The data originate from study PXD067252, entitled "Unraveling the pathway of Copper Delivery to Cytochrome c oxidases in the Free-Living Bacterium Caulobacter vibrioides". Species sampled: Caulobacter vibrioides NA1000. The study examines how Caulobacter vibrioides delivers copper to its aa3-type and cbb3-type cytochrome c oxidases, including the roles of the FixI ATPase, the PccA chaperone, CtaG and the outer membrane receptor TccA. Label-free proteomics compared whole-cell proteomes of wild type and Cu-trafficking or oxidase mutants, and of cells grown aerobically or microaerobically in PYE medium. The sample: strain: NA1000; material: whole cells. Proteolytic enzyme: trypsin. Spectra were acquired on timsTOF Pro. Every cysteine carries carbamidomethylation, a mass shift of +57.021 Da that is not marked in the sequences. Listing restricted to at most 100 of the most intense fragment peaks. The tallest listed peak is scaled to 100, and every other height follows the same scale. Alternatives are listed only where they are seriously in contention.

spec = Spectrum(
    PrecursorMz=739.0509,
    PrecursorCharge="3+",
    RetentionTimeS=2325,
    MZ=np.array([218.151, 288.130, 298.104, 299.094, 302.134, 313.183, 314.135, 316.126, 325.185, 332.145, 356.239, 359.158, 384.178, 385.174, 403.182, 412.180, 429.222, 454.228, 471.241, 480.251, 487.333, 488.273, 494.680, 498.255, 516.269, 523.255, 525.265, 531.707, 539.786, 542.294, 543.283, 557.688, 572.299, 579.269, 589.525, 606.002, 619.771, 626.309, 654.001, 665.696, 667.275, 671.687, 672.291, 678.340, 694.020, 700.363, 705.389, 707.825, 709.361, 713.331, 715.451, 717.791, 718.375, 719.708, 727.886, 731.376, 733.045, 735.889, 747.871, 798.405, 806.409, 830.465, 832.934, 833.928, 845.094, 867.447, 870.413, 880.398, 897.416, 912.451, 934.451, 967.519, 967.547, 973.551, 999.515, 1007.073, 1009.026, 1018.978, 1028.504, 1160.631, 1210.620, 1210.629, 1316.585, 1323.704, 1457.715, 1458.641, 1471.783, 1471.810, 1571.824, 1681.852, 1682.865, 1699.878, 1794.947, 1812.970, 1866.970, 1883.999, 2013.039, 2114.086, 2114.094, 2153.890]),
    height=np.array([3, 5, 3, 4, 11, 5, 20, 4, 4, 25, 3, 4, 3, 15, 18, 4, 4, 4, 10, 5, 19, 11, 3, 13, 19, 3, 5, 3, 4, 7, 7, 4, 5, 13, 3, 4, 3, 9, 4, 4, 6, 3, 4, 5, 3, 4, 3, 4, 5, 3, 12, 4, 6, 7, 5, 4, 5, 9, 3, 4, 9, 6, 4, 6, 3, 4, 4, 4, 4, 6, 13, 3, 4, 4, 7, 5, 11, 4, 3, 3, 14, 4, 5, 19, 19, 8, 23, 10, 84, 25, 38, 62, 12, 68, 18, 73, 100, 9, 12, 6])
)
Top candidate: TTEALQTFINEHDLDALKR (prob. 99%)
Chemical formula: C96H155N27O33
Share of listed intensity explained: 65%
Backbone bonds with an ion: 12 of 18
Measured neutral mass: 2214.131 Da
Residues the ladder does not order: N10-H12, L14-D15, A16-R19
Fragment matches:
- int TEA, 302.134
- b3-H2O+, 314.135
- b3+, 332.145
- b4-H2O+, 385.174
- b4+, 403.182
- y4+, 487.333
- a5+, 488.273
- b5-H2O+, 498.255
- b5+, 516.269
- y9-H2O++, 539.786
- b6-H2O+, 626.309
- y17+++, 671.687
- y6+, 715.451
- p-H2O+++, 733.045
- y12++, 735.889
- y7+, 830.465
- y10+, 1210.620
- y11+, 1323.704
- y13+, 1571.824
- y14-H2O+, 1681.852
- y14-NH3+, 1682.865
- y14+, 1699.878
- y15-H2O+, 1794.947
- y15+, 1812.970
- y16-NH3+, 1866.970
- y16+, 1883.999
- y17+, 2013.039
- y18+, 2114.086